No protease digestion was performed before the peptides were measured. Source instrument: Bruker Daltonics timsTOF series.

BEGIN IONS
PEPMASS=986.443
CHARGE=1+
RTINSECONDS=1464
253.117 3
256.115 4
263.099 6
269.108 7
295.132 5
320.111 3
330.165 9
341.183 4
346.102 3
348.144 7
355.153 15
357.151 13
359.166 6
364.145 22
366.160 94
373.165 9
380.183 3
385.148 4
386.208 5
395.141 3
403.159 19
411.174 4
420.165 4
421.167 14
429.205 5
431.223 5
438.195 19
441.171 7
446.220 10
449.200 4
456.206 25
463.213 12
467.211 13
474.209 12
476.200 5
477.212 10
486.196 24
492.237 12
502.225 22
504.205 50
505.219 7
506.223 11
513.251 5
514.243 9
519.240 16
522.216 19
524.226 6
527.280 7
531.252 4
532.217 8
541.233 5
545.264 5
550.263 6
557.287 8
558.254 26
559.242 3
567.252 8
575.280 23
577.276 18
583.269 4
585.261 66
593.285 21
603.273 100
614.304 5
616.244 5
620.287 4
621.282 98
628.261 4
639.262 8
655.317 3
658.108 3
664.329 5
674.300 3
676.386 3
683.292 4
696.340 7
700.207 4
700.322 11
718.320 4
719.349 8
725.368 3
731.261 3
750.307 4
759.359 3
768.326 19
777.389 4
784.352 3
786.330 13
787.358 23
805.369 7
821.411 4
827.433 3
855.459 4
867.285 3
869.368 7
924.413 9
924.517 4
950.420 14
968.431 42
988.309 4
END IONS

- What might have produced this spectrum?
  VTFDGTPSY (0.99)

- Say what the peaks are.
  269.108: y2, 366.160: y3, 467.211: y4, 524.226: y5, 639.262: y6, 786.330: y7, 463.213: b4, 621.282: b6, 718.320: b7, 805.369: b8, 449.200: y4-H2O, 506.223: y5-H2O, 768.326: y7-H2O, 869.368: y8-H2O, 502.225: b5-H2O, 603.273: b6-H2O, 700.322: b7-H2O, 787.358: b8-H2O, 593.285: a6, 968.431: precursor-H2O, 263.099: internal-FD, 364.145: internal-TFD, 421.167: internal-TFDG

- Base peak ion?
  m/z 603.273 = b6-H2O; the first 6 residues (VTFDGT), charge 1+ after loss of water.